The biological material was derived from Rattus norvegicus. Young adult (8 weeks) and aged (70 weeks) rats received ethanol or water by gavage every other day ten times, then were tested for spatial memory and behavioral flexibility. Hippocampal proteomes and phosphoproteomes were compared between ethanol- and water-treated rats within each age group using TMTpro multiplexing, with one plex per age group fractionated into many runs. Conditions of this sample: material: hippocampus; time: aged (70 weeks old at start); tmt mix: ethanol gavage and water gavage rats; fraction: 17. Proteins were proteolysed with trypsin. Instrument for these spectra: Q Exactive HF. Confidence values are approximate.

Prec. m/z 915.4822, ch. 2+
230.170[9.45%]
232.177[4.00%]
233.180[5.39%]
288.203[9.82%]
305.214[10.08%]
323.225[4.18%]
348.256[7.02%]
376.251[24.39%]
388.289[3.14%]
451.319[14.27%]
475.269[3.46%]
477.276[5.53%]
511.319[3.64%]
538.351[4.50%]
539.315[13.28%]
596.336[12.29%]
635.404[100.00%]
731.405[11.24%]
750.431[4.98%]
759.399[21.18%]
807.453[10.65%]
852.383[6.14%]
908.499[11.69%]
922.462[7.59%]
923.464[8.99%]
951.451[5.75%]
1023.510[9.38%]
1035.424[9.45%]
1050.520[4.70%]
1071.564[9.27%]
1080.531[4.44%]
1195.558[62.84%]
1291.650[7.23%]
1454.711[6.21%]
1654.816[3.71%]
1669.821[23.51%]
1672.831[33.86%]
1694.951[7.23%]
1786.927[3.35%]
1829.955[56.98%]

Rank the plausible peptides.
[+304.2071]-AYGYYTGDPSK[+304.2071]
Chance of being right: 99%

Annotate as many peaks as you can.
{"451.319": "y1", "538.351": "y2", "635.404": "y3", "750.431": "y4", "807.453": "y5", "908.499": "y6", "1071.564": "y7", "1291.650": "y9", "1454.711": "y10", "376.251": "b1", "539.315": "b2", "596.336": "b3", "759.399": "b4", "922.462": "b5", "1023.510": "b6", "1080.531": "b7", "1195.558": "b8", "348.256": "a1", "511.319": "a2", "731.405": "a4", "1829.955": "parent", "305.214": "tag ion"}

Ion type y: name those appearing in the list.
y1, y2, y3, y4, y5, y6, y7, y9 and y10.